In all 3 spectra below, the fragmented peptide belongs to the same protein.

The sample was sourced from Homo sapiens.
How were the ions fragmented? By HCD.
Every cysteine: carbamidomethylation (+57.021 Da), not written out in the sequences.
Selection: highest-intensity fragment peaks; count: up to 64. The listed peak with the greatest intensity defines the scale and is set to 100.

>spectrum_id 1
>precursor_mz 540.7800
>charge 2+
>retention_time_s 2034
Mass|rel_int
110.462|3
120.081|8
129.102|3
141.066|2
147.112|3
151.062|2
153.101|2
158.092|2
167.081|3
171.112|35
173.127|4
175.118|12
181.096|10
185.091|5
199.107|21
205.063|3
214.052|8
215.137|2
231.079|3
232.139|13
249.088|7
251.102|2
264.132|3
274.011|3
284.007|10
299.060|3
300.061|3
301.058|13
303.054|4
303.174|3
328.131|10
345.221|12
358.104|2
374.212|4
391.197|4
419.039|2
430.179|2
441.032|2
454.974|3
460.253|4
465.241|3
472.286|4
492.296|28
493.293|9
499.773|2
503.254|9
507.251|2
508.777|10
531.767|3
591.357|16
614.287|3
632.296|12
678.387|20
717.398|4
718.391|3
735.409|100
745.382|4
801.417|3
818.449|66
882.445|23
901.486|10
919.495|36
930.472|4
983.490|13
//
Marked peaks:
* 175.118 = y1 +R
* 232.139 = y2 +G
* 345.221 = y3 +I
* 591.357 = y5 +VF
* 678.387 = y6 +S
* 735.409 = y7 +G
* 882.445 = y8 +M[+15.9949]
* 983.490 = y9 +T
* 199.107 = b2 +PT
* 158.092 = y1-NH3
* 717.398 = y7-H2O
* 718.391 = y7-NH3
* 818.449 = y8-CH4SO
* 919.495 = y9-CH4SO
* 181.096 = b2-H2O
* 328.131 = b3-H2O
* 171.112 = a2
* 508.777 = parent-CH4SO++
* 531.767 = parent-H2O++
* 205.063 = internal M[+15.9949]G
* 231.079 = internal TM[+15.9949]-H2O
* 249.088 = internal TM[+15.9949]
* 391.197 = internal GSVF
* 120.081 = immonium F
Call: PTM[+15.9949]GSVFIGR
Conf.: 0.90

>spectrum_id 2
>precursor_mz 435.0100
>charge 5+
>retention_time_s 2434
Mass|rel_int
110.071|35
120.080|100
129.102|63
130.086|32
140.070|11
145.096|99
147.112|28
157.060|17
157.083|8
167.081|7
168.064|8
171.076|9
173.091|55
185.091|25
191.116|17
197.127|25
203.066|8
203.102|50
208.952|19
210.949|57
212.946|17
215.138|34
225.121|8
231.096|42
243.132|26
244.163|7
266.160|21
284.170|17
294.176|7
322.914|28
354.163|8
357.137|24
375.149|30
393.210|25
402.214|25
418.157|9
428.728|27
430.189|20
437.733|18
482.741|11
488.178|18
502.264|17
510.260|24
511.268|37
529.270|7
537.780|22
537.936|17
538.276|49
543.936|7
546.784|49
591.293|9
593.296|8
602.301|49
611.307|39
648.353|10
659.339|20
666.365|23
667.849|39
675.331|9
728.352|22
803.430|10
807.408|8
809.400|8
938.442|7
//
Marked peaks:
* 147.112 = y1 +K
* 284.170 = y2 +H
* 510.260 = y4 +PE
* 666.365 = y5 +R
* 803.430 = y6 +H
* 402.214 = y6++
* 437.733 = y7++ +A
* 511.268 = y8++ +F
* 546.784 = y9++ +A
* 611.307 = y10++ +E
* 667.849 = y11++ +L
* 173.091 = b2 +TA
* 375.149 = b4 +SD
* 129.102 = y1-H2O
* 130.086 = y1-NH3
* 266.160 = y2-H2O
* 648.353 = y5-H2O
* 393.210 = y6-H2O++
* 428.728 = y7-H2O++
* 502.264 = y8-H2O++
* 537.780 = y9-H2O++
* 538.276 = y9-NH3++
* 602.301 = y10-H2O++
* 659.339 = y11-NH3++
* 357.137 = b4-H2O
* 488.178 = b5-H2O
* 145.096 = a2
* 185.091 = internal TT-H2O
* 203.066 = internal SD
* 203.102 = internal TT
* 215.138 = internal EL-CO
* 225.121 = internal EL-H2O
* 231.096 = internal TE
* 243.132 = internal EL
* 110.071 = immonium H
* 120.080 = immonium F
Call: TASDMTTELEAFAHRPEHK
Conf.: 0.90

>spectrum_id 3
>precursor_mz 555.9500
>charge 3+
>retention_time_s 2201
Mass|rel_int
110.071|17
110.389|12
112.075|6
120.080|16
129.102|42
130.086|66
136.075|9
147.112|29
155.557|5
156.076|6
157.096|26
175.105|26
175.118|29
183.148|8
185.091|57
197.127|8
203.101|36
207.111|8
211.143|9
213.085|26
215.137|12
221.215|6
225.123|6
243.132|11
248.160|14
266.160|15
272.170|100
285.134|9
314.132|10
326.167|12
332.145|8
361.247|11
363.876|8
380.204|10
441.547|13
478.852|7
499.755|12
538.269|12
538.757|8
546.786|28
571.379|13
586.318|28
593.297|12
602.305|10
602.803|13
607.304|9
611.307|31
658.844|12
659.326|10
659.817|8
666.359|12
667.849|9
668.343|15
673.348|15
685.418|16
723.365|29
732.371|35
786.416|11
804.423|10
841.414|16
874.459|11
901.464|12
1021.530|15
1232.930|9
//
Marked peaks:
* 147.112 = y1 +K
* 207.111 = y3++ +EH
* 666.359 = y5 +RP
* 874.459 = y7 +AH
* 1021.530 = y8 +F
* 546.786 = y9++ +A
* 611.307 = y10++ +E
* 667.849 = y11++ +L
* 732.371 = y12++ +E
* 203.101 = b2 +TT
* 332.145 = b3 +E
* 129.102 = y1-H2O
* 130.086 = y1-NH3
* 266.160 = y2-H2O
* 538.269 = y9-NH3++
* 602.305 = y10-H2O++
* 658.844 = y11-H2O++
* 723.365 = y12-H2O++
* 185.091 = b2-H2O
* 314.132 = b3-H2O
* 175.105 = a2
* 215.137 = internal EL-CO
* 225.123 = internal EL-H2O
* 243.132 = internal EL
* 110.071 = immonium H
* 120.080 = immonium F
* 602.803 = y10-H2O++ M+1
Call: TTELEAFAHRPEHK
Conf.: 0.90

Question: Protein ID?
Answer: Caspase-1 (CASP1, P29466).

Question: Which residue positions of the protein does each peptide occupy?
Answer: TASDMTTELEAFAHRPEHK (207-225), TTELEAFAHRPEHK (212-225), PTMGSVFIGR (343-352).

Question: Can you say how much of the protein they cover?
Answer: In residues: 29 of 404, or 7%.